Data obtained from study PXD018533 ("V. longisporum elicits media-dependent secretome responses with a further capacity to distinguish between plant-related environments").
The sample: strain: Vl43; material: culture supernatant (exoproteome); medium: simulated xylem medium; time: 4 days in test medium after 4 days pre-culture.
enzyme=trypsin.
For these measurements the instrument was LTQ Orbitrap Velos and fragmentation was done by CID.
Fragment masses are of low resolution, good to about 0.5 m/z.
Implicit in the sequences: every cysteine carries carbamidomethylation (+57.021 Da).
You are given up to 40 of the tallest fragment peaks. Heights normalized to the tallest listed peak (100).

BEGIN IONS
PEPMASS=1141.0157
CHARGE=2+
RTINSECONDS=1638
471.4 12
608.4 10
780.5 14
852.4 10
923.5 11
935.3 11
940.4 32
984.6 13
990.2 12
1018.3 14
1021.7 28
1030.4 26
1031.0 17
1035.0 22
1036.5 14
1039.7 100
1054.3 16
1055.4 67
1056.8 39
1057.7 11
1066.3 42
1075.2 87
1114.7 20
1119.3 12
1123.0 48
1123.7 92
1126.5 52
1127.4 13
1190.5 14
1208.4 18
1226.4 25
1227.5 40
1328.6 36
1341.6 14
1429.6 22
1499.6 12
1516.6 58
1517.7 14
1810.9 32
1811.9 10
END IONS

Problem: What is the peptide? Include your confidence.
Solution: VLTCYQSTTTADCTAHPAVAN
How sure: very high

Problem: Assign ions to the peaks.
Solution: 608.4 -> y6, 780.5 -> y8, 852.4 -> b7, 935.3 -> b8-18, 940.4 -> y9, 984.6 -> y18^2, 990.2 -> b18^2, 1035.0 -> y19^2, 1036.5 -> b9-18, 1039.7 -> b19^2, 1054.3 -> b9, 1055.4 -> y10, 1075.2 -> b20^2, 1126.5 -> y11, 1127.4 -> y11 M+1, 1226.4 -> b11, 1227.5 -> y12, 1328.6 -> y13, 1341.6 -> b12, 1429.6 -> y14, 1499.6 -> y15-17, 1516.6 -> y15, 1517.7 -> y15 M+1, 1810.9 -> b16, 1811.9 -> b16 M+1